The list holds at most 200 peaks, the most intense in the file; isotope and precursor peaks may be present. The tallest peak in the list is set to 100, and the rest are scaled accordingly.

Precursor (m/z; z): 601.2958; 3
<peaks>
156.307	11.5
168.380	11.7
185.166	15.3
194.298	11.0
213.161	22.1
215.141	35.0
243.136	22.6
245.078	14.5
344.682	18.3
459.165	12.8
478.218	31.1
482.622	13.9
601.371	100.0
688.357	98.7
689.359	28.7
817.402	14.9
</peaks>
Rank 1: EIILDESNAEPLSEDK (good, 90%)
Elemental formula: C76H124N18O32
Calculated mass: 1800.8629 Da
Mass error: +1.5 ppm
Bonds covered: 4 of 15
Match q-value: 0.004
Measured neutral mass: 1800.866 Da
Termini: one end was not made by the enzyme
Peaks accounted for: {"215.141": "a2", "243.136": "b2", "245.078": "int. DE", "344.682": "y6(2+)", "478.218": "y4", "688.357": "y6", "689.359": "y6 M+1", "817.402": "y7"}

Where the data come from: Proteolytic enzyme: trypsin. Recorded with HCD fragmentation (instrument: Orbitrap Exploris 480).